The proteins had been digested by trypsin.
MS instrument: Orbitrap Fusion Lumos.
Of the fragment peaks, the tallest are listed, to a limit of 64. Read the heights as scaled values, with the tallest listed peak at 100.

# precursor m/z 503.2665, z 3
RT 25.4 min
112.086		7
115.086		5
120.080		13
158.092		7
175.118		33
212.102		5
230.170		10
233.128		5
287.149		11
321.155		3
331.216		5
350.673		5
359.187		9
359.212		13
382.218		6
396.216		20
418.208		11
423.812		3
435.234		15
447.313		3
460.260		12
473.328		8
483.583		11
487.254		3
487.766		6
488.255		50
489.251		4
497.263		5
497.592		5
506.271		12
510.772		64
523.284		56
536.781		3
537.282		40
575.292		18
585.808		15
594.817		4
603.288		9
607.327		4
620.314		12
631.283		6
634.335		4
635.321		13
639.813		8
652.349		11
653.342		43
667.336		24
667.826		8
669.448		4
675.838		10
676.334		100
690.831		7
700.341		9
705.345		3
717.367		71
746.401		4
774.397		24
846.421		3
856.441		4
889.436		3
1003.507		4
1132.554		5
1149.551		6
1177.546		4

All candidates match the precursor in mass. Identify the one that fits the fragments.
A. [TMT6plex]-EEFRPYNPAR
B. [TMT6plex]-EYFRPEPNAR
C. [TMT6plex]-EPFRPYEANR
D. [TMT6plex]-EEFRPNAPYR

D.

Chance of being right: 0.99
Assignments: y6 717.367; y8++ 510.772; b2 488.255; b7++ 537.282; y1 175.118; b9++ 667.336; b4-NH3 774.397; b4++ 396.216; y9++ 575.292; y3 435.234; b8++ 585.808; b1 359.212; Imm-F 120.080; b3 635.321; y4 506.271; y5 620.314; a2 460.260; y3-NH3 418.208; cleaved tag 230.170; y6++ 359.187; y5-NH3 603.288; y6-NH3 700.341; Imm-R-NH3 112.086; y1-NH3 158.092; int(PN) 212.102; parent-NH3+++ 497.592; y6-NH3++ 350.673; a1 331.216; parent-H2O+++ 497.263; y9-NH3 1132.554; y7-NH3 856.441; y8-NH3 1003.507; a3 607.327; y2-NH3 321.155